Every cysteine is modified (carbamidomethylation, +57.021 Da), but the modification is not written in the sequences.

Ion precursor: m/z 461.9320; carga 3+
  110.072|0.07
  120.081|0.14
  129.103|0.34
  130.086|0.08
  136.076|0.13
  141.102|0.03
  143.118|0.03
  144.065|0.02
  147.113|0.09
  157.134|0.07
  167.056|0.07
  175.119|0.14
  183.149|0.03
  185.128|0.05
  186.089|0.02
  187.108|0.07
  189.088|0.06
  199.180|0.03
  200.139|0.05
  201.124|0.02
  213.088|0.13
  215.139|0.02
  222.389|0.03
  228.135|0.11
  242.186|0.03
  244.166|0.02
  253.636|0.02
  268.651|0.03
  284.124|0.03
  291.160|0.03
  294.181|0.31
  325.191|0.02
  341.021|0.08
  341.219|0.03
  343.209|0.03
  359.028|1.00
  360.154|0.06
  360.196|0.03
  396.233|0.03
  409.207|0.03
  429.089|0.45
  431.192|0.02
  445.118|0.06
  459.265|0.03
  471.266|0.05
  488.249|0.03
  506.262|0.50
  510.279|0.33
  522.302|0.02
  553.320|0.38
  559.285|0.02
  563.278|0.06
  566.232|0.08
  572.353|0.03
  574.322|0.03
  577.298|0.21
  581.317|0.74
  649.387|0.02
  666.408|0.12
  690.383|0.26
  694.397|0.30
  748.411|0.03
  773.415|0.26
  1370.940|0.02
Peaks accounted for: 147.113 = y1 +K, 294.181 = y2 +F, 409.207 = y3 +D, 506.262 = y4 +P, 253.636 = y4++, 577.298 = y5 +A, 690.383 = y6 +I, 396.233 = b4, 510.279 = b5 +N, 581.317 = b6 +A, 291.160 = b6++, 694.397 = b7 +I, 129.103 = y1-H2O, 130.086 = y1-NH3, 488.249 = y4-H2O, 559.285 = y5-H2O, 553.320 = a6, 666.408 = a7, 157.134 = internal AI-CO, 185.128 = internal AI, 186.089 = internal AN, 213.088 = internal PD, 284.124 = internal APD, 360.154 = internal PDF, 431.192 = internal APDF, 120.081 = imm F
Interpretation: RPAANAIIAPDFK
Reliability: probable
Molecular formula: C63H102N18O17
Monoisotopic mass: 1382.7670 Da
Error: +5.1 ppm
Share of listed intensity explained: 57%
Protein match: Vesicular-fusion protein SEC18 (SMACR_08261, A0A8S8ZSB8)
Protein positions: 315-327

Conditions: Derived from Sordaria macrospora. Mycelium grown 3 d in liquid BMM; anti-TagRFP-T immunoprecipitation on Protein G Dynabeads; SDS-PAGE, lanes cut into 4 pieces, tryptic in-gel digestion, C18 StageTips; nanoLC C18 94 min gradient, Q Exactive HF, top10 HCD DDA; MaxQuant LFQ. Sample conditions: material: mycelium; medium: biomalt maize medium (BMM), liquid; time: 3 days growth; extract: anti-TagRFP-T pulldown, in-gel tryptic digest. Enzyme used for proteolysis: trypsin. Spectra were acquired on Q Exactive HF. Note that fragments of known charge are reported as if singly charged.